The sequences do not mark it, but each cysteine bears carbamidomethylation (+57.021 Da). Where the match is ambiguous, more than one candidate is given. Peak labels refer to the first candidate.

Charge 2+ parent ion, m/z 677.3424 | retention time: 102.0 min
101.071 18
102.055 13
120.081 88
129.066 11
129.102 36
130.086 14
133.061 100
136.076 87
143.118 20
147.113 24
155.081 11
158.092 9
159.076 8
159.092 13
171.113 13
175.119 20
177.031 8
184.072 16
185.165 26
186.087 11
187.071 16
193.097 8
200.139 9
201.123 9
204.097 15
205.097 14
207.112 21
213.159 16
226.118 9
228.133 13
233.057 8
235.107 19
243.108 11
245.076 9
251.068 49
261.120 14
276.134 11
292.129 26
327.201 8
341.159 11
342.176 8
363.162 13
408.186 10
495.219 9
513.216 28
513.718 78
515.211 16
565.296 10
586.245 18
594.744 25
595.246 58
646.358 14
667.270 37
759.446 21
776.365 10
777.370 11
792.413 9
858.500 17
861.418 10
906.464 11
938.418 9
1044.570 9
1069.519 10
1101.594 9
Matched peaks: 133.061 (y1), 204.097 (y2), 261.120 (y3), 408.186 (y4), 495.219 (y5), 213.159 (b2), 327.201 (b3), 186.087 (y2-H2O), 187.071 (y2-NH3), 243.108 (y3-H2O), 185.165 (a2), 276.134 (internal AGF), 292.129 (internal SFG), 342.176 (internal VNAG), 363.162 (internal GFTG), 120.081 (imm. F)
Best hit: IVNAGFTGVSFGAN
Match confidence: near certain, 99%
PTMs: none
Elemental formula: C61H92N16O19
Mass error: -1.6 ppm
Matched intensity: 30%
Bond coverage: 7 of 13
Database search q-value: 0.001
From protein: Cupin type-1 domain-containing protein (D9Q98_003829, A0A9D4TQW4)
Location: 185-198
Observed mass: 1352.670 Da
Peptide ends: one end was not made by the enzyme

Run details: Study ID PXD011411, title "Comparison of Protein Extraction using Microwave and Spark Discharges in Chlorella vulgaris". Sample: Chlorella vulgaris. Recorded for this sample: material: whole cells; treatment: spark discharge; extract: pellet; time: directly processed. The protease used was trypsin. Instrument = Q Exactive; fragmentation = HCD.